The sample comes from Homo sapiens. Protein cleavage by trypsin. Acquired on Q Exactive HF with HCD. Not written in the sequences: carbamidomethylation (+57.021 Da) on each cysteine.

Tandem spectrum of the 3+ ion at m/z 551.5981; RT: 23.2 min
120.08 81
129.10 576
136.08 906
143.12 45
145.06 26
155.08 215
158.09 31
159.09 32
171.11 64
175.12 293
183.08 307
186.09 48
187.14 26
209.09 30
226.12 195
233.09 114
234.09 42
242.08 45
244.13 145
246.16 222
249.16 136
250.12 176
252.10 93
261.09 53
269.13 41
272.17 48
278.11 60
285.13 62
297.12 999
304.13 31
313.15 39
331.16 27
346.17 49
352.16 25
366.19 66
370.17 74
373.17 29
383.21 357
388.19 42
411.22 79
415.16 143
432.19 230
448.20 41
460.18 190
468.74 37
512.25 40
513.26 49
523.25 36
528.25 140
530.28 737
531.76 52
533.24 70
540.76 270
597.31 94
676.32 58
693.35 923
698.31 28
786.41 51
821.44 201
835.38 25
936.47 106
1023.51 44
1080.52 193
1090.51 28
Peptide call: [-18.0106]-EANYIGSDKYFHAR (likely, 75%)
What each peak is: 120.08 = immonium F; 136.08 = immonium Y; 143.12 = int IG-CO; 145.06 = int GS; 155.08 = a2; 158.09 = y1-NH3; 171.11 = int IG; 175.12 = y1; 183.08 = b2; 186.09 = int AN; 244.13 = int DK; 246.16 = y2; 250.12 = int NY-CO; 269.13 = a3; 278.11 = int NY; 285.13 = int FH; 297.12 = b3; 313.15 = int SDK-H2O; 331.16 = int SDK; 366.19 = y3-NH3; 373.17 = int IGSD; 383.21 = y3; 388.19 = int GSDK; 411.22 = y6^2; 432.19 = a4; 448.20 = int YFH; 460.18 = b4; 468.74 = y7^2; 512.25 = y8^2; 513.26 = y4-NH3; 530.28 = y4; 531.76 = y9-H2O^2; 540.76 = y9^2; 597.31 = y10^2; 676.32 = y5-NH3; 693.35 = y5; 821.44 = y6; 936.47 = y7; 1023.51 = y8; 1080.52 = y9